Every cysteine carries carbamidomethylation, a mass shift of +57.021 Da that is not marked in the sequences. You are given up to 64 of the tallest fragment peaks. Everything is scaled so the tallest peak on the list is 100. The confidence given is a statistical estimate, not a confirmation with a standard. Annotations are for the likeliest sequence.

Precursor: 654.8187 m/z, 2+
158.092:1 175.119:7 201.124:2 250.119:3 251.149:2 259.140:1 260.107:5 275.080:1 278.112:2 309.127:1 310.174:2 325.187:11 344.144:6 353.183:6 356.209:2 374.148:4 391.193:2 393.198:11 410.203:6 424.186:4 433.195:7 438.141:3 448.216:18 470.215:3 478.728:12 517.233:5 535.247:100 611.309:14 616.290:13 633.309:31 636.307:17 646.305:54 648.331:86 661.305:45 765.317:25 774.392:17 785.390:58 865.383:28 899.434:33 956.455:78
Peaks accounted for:
- 175.119: y1 +R
- 391.193: y3 +SE
- 448.216: y4 +G
- 535.247: y5 +S
- 648.331: y6 +L
- 785.390: y7 +H
- 393.198: y7^2+
- 899.434: y8 +N
- 956.455: y9 +G
- 478.728: y9^2+
- 353.183: b4
- 410.203: b5 +G
- 661.305: b7 +NH
- 774.392: b8 +L
- 158.092: y1-NH3
- 517.233: y5-H2O
- 470.215: y9-NH3^2+
- 325.187: a4
- 633.309: a7
- 646.305: p-NH3^2+
- 201.124: LS internal
- 251.149: HL internal
Match: (-17.03)-QAGLGNHLSGSER
Certainty: very strong
Alternatives: -
Modified residues: cyclisation to pyroglutamate on the N-terminus
Molecular formula: C53H85N19O20
Monoisotopic mass: 1307.6218 Da
Mass error: +0.8 ppm
Bonds covered: 8 of 12
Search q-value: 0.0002
From protein: Transforming growth factor-beta-induced protein ig-h3 (TGFBI, Q15582)
Precursor neutral mass: 1307.623 Da

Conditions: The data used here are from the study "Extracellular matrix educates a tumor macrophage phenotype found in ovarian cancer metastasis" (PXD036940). The analysed material came from Homo sapiens. Sample details: clinical group: ovarian cancer metastasis; extract: ECM enrichment, urea solubilization, trypsin digest. The peptides result from digestion with trypsin. What were the spectra measured on? Q Exactive.